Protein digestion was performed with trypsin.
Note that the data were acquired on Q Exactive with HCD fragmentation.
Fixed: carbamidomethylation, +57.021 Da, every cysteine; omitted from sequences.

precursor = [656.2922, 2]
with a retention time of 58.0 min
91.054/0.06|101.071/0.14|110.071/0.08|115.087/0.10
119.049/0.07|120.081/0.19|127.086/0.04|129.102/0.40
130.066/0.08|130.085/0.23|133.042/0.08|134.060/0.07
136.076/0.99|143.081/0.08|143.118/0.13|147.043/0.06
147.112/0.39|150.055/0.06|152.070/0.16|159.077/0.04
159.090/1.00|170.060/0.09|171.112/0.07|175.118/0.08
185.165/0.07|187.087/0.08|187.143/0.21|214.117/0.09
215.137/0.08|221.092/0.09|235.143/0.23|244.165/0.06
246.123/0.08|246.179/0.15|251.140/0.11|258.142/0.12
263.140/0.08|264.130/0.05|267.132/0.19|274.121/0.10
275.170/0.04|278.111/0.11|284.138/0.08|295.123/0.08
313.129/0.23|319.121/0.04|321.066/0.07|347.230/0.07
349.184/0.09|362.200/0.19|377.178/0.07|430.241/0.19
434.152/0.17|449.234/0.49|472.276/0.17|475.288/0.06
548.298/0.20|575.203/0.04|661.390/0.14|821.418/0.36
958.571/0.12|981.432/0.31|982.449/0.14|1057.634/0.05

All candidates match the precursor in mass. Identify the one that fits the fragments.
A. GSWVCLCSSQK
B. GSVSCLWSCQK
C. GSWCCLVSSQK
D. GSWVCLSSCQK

Chosen: C (GSWCCLVSSQK). Match counts for b and y ions: 5 for A, 3 for B, 8 for C and 3 for D.

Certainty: 99%
Marked peaks: y1+ at 147.112, y2+ at 275.170, y3+ at 362.200, y4+ at 449.234, y5+ at 548.298, y6+ at 661.390, y7+ at 821.418, y8+ at 981.432, y1-H2O+ at 129.102, y1-NH3+ at 130.085, y2-NH3+ at 258.142, b3-H2O+ at 313.129, CCL internal at 434.152, immonium Q at 101.071, immonium C(cam) at 133.042, immonium W at 159.090